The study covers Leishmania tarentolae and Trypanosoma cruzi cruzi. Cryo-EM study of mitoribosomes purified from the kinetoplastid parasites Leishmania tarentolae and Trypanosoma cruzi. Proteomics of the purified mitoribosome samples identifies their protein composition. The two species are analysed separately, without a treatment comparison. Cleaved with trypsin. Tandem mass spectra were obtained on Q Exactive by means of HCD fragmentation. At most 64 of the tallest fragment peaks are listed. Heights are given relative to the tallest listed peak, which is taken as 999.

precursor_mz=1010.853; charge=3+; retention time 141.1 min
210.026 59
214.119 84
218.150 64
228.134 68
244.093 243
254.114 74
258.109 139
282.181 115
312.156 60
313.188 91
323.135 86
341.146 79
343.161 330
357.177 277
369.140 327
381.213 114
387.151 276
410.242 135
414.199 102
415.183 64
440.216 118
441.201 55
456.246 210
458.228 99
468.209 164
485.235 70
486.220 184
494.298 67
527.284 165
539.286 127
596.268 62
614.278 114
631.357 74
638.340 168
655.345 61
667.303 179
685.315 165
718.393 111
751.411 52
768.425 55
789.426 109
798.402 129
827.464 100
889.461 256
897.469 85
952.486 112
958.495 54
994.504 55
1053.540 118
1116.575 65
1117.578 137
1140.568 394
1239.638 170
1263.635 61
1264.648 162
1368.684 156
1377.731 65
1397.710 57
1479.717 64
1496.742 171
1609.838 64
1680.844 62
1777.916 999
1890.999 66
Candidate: EAADVQALVNEIPALQEVSTYASHLYAK
P(correct): 99%
Modified residues: none
Formula: C135H212N34O45
Theoretical neutral mass: 3029.5346 Da
Matched intensity: 76%
Bond coverage: 20 of 27
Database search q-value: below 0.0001
Protein match: Uncharacterized protein (LtaPh_2209500, A0A640KGX4)
Taxon: Leishmania tarentolae
Observed mass: 3029.537 Da
Residues whose order the peaks leave open: E1-D4, N10-I12, P13-A14, A27-K28
Peak labels:
m/z 214.119: int(VN)
m/z 218.150: y2
m/z 228.134: int(VQ)
m/z 244.093: int(NE)
m/z 254.114: b3-H2O
m/z 258.109: int(QE)
m/z 282.181: int(IPA)
m/z 313.188: int(QAL)
m/z 343.161: int(DVQ)
m/z 357.177: int(NEI)
m/z 369.140: b4-H2O
m/z 381.213: y3
m/z 387.151: b4
m/z 410.242: int(PALQ)
m/z 414.199: int(ADVQ)
m/z 456.246: int(LVNE)
m/z 458.228: a5
m/z 468.209: b5-H2O
m/z 486.220: b5
m/z 494.298: y4
m/z 539.286: int(PALQE)
m/z 596.268: b6-H2O
m/z 614.278: b6
m/z 631.357: y5
m/z 667.303: b7-H2O
m/z 685.315: b7
m/z 718.393: y6
m/z 789.426: y7
m/z 798.402: b8
m/z 889.461: y16^2
m/z 897.469: b9
m/z 952.486: y8
m/z 1053.540: y9
m/z 1239.638: y11
m/z 1264.648: y23-NH3^2
m/z 1368.684: y12
m/z 1479.717: y13-NH3
m/z 1496.742: y13
m/z 1609.838: y14
m/z 1777.916: y16
m/z 1890.999: b18